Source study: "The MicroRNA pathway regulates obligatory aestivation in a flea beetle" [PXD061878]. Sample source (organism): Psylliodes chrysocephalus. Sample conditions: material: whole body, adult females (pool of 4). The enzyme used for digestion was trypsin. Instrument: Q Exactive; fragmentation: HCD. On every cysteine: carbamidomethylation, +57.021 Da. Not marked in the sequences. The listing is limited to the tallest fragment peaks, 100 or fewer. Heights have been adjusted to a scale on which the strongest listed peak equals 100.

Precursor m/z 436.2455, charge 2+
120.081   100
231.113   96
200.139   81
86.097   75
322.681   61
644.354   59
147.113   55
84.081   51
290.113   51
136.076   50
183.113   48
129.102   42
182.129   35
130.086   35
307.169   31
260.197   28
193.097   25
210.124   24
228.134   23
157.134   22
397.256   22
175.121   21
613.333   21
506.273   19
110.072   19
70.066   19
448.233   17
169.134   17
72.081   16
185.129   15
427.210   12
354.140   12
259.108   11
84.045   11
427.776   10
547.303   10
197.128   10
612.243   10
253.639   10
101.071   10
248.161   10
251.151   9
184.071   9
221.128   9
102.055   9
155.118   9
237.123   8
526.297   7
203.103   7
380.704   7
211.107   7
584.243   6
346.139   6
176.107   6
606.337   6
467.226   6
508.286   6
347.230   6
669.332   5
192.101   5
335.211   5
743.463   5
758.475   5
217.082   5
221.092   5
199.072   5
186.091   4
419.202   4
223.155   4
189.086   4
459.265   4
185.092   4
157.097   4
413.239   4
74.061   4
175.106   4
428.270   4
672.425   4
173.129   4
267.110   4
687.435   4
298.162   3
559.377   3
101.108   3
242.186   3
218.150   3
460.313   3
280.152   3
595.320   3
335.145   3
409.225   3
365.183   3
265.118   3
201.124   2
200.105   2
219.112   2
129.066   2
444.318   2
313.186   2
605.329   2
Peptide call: QVPVLCR
Confidence: 95%
Mods: only the fixed ones
Backbone bonds with an ion: 5 of 6
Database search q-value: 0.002
Protein's organism: Psylliodes chrysocephalus
Observed mass: 870.476 Da
Residues whose order the peaks leave open: Q1-V2
Peak annotations:
| m/z | ion |
|---|---|
| 175.121 | y1 |
| 335.145 | y2 |
| 448.233 | y3 |
| 547.303 | y4 |
| 644.354 | y5 |
| 322.681 | y5++ |
| 228.134 | b2 |
| 210.124 | b2-H2O |
| 211.107 | b2-NH3 |
| 101.071 | a1 |
| 200.139 | a2 |
| 70.066 | imm P |
| 72.081 | imm V |
| 84.045 | imm Q-NH3 |
| 86.097 | imm L/I |